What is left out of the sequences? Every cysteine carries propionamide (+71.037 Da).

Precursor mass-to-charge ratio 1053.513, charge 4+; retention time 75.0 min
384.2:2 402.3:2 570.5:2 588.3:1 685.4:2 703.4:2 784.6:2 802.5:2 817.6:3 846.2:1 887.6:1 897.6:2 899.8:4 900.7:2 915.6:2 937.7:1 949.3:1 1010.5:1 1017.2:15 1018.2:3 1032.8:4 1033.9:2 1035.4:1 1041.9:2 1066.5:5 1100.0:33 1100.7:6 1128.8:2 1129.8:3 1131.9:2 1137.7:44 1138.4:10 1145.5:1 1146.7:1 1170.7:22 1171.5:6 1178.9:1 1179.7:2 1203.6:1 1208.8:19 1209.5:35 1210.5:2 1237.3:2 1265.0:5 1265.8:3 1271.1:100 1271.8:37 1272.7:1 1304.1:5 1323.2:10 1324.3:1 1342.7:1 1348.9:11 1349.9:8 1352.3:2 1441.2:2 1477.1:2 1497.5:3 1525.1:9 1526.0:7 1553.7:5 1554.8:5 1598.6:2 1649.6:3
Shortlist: {"TGSGVWDVLTFPAAIPKDYEPLYHPDYVFDQVEQADK": 0.90}
Modified residues: none
Formula: C196H280N44O60
Share of listed intensity explained: 58%
Bonds covered: 11 of 36
What each peak is:
y(7)+	817.6
y(13)+	1553.7
y(17)++	1032.8
y(22)++	1348.9
y(26)++	1525.1
y(26)+++	1017.2
y(27)++	1598.6
y(28)+++	1100.0
y(29)+++	1137.7
y(31)+++	1208.8
y(32)+++	1271.1
b(9)+	915.6
b(22)++	1179.7
b(22)-H2O++ or y(30)+++	1170.7
y(13)+ 13C	1554.8

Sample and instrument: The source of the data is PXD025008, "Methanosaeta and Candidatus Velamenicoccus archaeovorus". Recorded for this sample: run type: fraction series; organism: Methanosaeta and Candidatus Velamenicoccus archaeovorus (enrichment culture); material: cells; medium: methanogenic medium with limonene as carbon source; fraction: gel slice 10. Protease for the digest: trypsin. Instrument: LTQ Orbitrap Velos; fragmentation: CID. Low-resolution MS/MS; allow 0.5 m/z on fragment masses.